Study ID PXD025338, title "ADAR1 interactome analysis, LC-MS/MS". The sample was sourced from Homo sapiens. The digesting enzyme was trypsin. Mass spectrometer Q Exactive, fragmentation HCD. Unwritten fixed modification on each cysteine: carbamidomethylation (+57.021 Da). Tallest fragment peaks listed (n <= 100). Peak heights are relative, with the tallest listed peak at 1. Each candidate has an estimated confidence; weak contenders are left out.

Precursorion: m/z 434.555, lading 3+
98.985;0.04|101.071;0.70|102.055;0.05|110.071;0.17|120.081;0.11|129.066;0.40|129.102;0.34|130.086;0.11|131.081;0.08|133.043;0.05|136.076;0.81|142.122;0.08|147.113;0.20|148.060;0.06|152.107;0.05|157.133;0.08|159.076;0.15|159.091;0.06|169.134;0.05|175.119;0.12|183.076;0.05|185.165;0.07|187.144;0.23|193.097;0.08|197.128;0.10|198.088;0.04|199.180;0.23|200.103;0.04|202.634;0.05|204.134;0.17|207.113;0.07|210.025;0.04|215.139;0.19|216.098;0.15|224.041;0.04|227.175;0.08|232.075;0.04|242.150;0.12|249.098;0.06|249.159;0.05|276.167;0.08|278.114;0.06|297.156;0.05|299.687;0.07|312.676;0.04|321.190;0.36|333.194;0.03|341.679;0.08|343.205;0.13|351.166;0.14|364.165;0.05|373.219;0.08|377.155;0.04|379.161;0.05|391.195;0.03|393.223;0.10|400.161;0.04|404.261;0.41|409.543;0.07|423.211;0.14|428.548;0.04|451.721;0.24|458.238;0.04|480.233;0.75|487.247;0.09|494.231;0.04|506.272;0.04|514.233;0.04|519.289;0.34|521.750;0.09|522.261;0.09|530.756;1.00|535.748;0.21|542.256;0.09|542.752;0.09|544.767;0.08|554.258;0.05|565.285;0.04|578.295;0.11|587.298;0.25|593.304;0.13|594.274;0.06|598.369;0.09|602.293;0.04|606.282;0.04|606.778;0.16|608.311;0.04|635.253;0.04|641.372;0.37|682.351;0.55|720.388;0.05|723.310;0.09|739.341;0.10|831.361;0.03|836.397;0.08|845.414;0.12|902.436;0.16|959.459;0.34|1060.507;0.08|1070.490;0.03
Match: GALTGGYYDTRK
Probability: 0.99
Lower-ranked matches: none
Chemical formula: C57H88N16O19
Intensity explained: 61%
From protein: Structural maintenance of chromosomes protein 3 (SMC3, Q9UQE7)
Location: 662-673
Taxon: Homo sapiens
Order taken from the database: G1-A2, T10-R11
Matched peaks: {"y1": 147.113, "y3": 404.261, "y3(2+)": 202.634, "y4": 519.289, "y5": 682.351, "y5(2+)": 341.679, "y6": 845.414, "y6(2+)": 423.211, "y7": 902.436, "y7(2+)": 451.721, "y8": 959.459, "y8(2+)": 480.233, "y9": 1060.507, "y9(2+)": 530.756, "y10(2+)": 587.298, "b2": 129.066, "b3": 242.150, "y1-H2O": 129.102, "y1-NH3": 130.086, "y9-H2O(2+)": 521.750, "y10-H2O(2+)": 578.295, "b7-H2O": 602.293, "a2": 101.071, "precursor-H2O(3+)": 428.548, "internal TG-CO": 131.081, "internal TG": 159.076, "internal LT-CO": 187.144, "internal LT-H2O": 197.128, "internal TGG-H2O": 198.088, "internal LT": 215.139, "internal TGG": 216.098, "internal GGY": 278.114, "internal TGGY": 379.161, "imm Y": 136.076}